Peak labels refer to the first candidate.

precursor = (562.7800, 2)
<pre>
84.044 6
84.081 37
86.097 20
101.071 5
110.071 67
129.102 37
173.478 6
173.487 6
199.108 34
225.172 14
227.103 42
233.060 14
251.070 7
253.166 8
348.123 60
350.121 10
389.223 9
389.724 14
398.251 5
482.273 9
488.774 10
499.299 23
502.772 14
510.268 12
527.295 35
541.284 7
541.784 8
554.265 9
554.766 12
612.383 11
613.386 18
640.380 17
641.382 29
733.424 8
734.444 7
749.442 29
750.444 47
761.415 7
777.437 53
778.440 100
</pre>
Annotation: y2 251.070, y3 348.123, b3 398.251, b4 527.295, b5 640.380, b6 777.437, b6^2 389.223, y2-H2O 233.060, b2-NH3 253.166, b4-NH3 510.268, a4 499.299, a5 612.383, a6 749.442, prec-NH3^2 554.265, immonium E-H2O 84.044, immonium L/I 86.097, immonium Q 101.071, immonium H 110.071, prec-NH3^2 M+1 554.766
Candidates:
1) RLQEIHPEC (prob. 99%)
Modified residues: none | Formula: C47H77N15O15S | Backbone bonds with an ion: 5 of 8 | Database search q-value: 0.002 | Measured neutral mass: 1123.545 Da | Residues the ladder does not order: R1-Q3, E8-C9

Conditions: Sampled organism(s): Homo sapiens. Conditions of this sample: run type: fraction series; strain: SK-N-MC expressing HLA-A*02:01; material: cells; health: Ewing sarcoma; treatment: interferon gamma; dose: 100 IU/mL; time: 24 h; extract: HLA class I peptides (bb7.2 immunoprecipitation); fraction: 4. No protease was added before measurement. Mass spectrometer: Orbitrap Fusion. Fragmentation method: HCD.